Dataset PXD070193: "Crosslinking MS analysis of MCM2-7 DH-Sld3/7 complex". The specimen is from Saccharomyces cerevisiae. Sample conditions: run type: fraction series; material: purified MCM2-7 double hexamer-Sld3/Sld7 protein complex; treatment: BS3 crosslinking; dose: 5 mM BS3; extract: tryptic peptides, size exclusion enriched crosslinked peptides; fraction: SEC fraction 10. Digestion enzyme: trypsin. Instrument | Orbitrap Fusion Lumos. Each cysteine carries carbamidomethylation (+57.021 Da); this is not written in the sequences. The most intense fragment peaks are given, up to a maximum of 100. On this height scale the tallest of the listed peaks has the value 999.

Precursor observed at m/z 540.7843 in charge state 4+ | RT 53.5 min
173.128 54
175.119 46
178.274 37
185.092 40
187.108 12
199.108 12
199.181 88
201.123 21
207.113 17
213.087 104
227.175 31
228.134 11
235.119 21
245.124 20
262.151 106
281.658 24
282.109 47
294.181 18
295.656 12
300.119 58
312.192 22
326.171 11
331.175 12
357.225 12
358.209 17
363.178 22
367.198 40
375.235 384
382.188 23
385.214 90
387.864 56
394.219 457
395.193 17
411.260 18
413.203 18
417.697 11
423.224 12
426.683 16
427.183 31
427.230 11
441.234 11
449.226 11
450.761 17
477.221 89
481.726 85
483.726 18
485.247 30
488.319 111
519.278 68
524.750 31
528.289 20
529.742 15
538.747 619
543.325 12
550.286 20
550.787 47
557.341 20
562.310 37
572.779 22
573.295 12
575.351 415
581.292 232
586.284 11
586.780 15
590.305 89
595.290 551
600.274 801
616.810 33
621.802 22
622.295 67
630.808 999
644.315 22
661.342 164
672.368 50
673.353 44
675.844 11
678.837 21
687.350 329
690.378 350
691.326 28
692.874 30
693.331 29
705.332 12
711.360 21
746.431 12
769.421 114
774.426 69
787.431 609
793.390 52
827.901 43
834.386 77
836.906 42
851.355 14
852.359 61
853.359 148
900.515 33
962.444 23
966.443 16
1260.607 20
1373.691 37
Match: DVNRDPHQNIALPDSLLSR
Probability correct: 0.99
Mods: none; Elemental formula: C91H150N30O31; Calculated mass: 2159.1083 Da; Mass error: -0.1 ppm; Bonds covered: 14 of 18; Species: Saccharomyces cerevisiae; Termini: one end was not made by the enzyme; Order taken from the database: D1-R4, P6-H7
Ion assignments:
* 173.128 = int(SL-CO)
* 175.119 = y1
* 185.092 = int(DP-CO)
* 187.108 = a2
* 199.181 = int(LL-CO)
* 201.123 = int(SL)
* 213.087 = int(DP)
* 227.175 = int(LL)
* 228.134 = int(NI)
* 235.119 = int(PH)
* 245.124 = y2-NH3
* 262.151 = y2
* 282.109 = int(PDS-H2O)
* 300.119 = int(PDS)
* 326.171 = int(LPD)
* 357.225 = y3-H2O
* 358.209 = y3-NH3
* 363.178 = int(PHQ)
* 375.235 = y3
* 385.214 = y7-H2O^2+
* 394.219 = y7^2+
* 413.203 = int(LPDS)
* 417.697 = b7^2+
* 427.230 = int(QNIA)
* 450.761 = y8^2+
* 477.221 = int(PHQN)
* 481.726 = b8^2+
* 485.247 = b4
* 488.319 = y4
* 529.742 = b9-H2O^2+
* 538.747 = b9^2+
* 557.341 = y5-H2O
* 575.351 = y5
* 586.284 = b10-H2O^2+
* 586.780 = b10-NH3^2+
* 590.305 = int(PHQNI)
* 595.290 = b10^2+
* 600.274 = b5
* 621.802 = b11-H2O^2+
* 622.295 = b11-NH3^2+
* 630.808 = b11^2+
* 661.342 = int(PHQNIA)
* 672.368 = y6-H2O
* 673.353 = y6-NH3
* 678.837 = b12-NH3^2+
* 687.350 = b12^2+
* 690.378 = y6
* 769.421 = y7-H2O
* 787.431 = y7
* 793.390 = b14^2+
* 827.901 = b15-H2O^2+
* 834.386 = b7
* 836.906 = b15^2+
* 900.515 = y8
* 962.444 = b8
* 1260.607 = b11
* 1373.691 = b12